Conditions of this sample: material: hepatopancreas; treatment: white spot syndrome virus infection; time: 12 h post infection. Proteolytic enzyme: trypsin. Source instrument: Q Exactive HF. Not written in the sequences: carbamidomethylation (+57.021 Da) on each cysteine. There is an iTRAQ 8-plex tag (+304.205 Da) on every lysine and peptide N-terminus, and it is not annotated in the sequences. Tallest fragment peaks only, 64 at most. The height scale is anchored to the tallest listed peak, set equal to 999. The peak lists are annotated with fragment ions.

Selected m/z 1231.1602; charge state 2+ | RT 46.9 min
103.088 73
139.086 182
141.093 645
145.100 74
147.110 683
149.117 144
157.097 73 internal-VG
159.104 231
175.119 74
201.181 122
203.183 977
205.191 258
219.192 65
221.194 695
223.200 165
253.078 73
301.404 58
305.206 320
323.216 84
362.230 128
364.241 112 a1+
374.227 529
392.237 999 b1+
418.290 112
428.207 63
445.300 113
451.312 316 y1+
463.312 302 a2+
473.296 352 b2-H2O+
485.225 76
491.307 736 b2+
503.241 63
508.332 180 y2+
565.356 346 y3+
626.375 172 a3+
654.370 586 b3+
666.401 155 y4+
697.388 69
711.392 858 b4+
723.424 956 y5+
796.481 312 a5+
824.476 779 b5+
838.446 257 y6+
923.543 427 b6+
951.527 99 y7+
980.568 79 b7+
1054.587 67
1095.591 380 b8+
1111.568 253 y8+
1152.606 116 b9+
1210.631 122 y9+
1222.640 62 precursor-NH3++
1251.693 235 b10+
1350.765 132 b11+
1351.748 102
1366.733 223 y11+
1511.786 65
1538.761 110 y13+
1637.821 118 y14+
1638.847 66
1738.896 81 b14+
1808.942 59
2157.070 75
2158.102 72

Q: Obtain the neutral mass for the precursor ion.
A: The expression (m/z − 1.00728) × 2 evaluates to 2460.306 Da.

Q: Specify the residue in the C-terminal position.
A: That is lysine (K).

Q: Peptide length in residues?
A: 19 residues long.

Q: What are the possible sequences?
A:
- SVYGIVGDGVVCIDGTGGK [99%]

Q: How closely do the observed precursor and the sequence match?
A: Calculated m/z: 1231.1645; error: -3.5 ppm.

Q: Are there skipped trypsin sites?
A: Zero.

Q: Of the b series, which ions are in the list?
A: b1, b2, b3, b4, b5, b6, b7, b8, b9, b10, b11 and b14.

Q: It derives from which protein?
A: Chymotrypsin BI (Q00871), residues 198 to 216 (other genes whose proteins hold it: 1).